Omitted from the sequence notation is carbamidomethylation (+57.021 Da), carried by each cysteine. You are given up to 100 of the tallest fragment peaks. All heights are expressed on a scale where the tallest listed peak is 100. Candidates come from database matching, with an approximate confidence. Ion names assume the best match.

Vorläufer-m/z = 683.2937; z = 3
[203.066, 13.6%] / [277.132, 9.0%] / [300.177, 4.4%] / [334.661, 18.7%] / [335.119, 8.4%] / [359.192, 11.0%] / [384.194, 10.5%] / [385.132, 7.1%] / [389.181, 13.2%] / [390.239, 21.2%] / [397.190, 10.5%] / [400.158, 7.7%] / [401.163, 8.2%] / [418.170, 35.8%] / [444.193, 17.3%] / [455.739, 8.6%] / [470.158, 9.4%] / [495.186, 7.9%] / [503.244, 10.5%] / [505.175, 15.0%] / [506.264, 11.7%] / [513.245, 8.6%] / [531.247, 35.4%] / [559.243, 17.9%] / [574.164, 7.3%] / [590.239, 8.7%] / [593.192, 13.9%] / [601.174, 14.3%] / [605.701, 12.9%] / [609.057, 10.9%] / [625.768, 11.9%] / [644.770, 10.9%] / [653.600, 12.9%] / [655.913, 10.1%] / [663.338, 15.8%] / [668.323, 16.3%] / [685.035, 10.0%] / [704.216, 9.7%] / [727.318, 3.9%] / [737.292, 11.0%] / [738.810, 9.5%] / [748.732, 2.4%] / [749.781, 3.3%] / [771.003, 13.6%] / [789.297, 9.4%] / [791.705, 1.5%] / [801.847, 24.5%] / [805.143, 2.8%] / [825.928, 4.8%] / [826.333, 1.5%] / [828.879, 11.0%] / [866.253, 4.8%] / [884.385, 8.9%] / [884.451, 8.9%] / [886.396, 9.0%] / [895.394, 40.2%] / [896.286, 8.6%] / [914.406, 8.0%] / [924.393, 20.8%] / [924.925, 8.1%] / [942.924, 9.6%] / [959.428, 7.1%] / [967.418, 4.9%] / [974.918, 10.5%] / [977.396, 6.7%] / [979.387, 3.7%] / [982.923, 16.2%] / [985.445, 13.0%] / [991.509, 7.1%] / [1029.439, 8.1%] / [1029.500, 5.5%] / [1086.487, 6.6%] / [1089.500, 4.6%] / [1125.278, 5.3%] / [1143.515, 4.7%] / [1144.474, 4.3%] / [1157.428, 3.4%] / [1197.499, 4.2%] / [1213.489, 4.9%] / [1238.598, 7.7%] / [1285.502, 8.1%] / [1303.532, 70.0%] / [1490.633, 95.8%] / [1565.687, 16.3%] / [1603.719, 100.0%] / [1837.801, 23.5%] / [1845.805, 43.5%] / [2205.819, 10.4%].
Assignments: b2 203.066 | y5++ 334.661 | y3 390.239 | b5 559.243 | y5 668.323 | b6-H2O 727.318 | y13++ 801.847 | y7 884.385 | y14-NH3++ 886.396 | y15-H2O++ 914.406 | y8-H2O 967.418 | y8 985.445 | y9 1086.487 | y10 1143.515 | y11 1303.532 | y15 1845.805
Assignment: SDGWLWCGTTTDYDKDK
Reliability: secure, 99%
Modified residues: only the fixed ones
Formula: C89H126N22O32S
Explained intensity: 24%
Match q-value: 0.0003
Source protein: Macrophage mannose receptor 1 (Mrc1, Q61830)
Taxon: Mus musculus

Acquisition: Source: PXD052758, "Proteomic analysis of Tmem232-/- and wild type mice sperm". Taxonomy: Mus musculus. Conditions of this sample: material: sperm from caudal epididymis; time: 8 weeks old; multiplexed genotypes: Tmem232 knockout and wild type. The proteins were cleaved with trypsin. The data come from timsTOF Pro. Fragment m/z values are singly charged equivalents where a charge could be assigned, and as recorded otherwise.